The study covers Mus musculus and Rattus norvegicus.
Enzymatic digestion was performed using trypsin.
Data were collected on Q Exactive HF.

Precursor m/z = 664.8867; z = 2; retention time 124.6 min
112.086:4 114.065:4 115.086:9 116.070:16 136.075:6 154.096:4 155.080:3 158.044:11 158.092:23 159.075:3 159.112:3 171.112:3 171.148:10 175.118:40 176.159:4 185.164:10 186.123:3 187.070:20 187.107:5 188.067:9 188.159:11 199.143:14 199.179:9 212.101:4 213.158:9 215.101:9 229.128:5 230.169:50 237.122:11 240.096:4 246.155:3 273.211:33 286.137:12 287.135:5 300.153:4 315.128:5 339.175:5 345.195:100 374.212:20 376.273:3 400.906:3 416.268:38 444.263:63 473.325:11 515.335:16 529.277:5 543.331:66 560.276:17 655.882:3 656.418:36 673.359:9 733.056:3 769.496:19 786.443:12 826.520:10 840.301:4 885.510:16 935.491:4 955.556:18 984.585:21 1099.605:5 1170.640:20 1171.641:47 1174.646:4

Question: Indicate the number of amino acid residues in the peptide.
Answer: A total of 10 residues.

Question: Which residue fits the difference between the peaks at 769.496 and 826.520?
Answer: Delta = 57.024; match: glycine (G) (residue mass 57.021).

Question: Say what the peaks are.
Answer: y1 +R at 175.118 | y2 +A at 246.155 | y3 +Q at 374.212 | y5 +GE at 560.276 | y6 +I at 673.359 | y7 +L at 786.443 | y8 +V at 885.510 | y9 +V at 984.585 | b1 +[+229.1629]-D at 345.195 | b2 +V at 444.263 | b3 +V at 543.331 | b4 +L at 656.418 | b5 +I at 769.496 | b6 +G at 826.520 | b7 +E at 955.556 | y1-NH3 at 158.092 | y2-NH3 at 229.128 | a2 at 416.268 | a3 at 515.335 | parent-H2O(2+) at 655.882 | int GE-CO at 159.075 | int IG at 171.112 | int VV-CO at 171.148 | int VL-CO at 185.164 | int GE at 187.070 | int VV at 199.143 | int VL at 213.158 | int IGE at 300.153 | int GEQ at 315.128 | imm. R-NH3 at 112.086 | whole tag at 230.169

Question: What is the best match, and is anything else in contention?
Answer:
#1 [+229.1629]-DVVLIGEQAR - near certain, 99%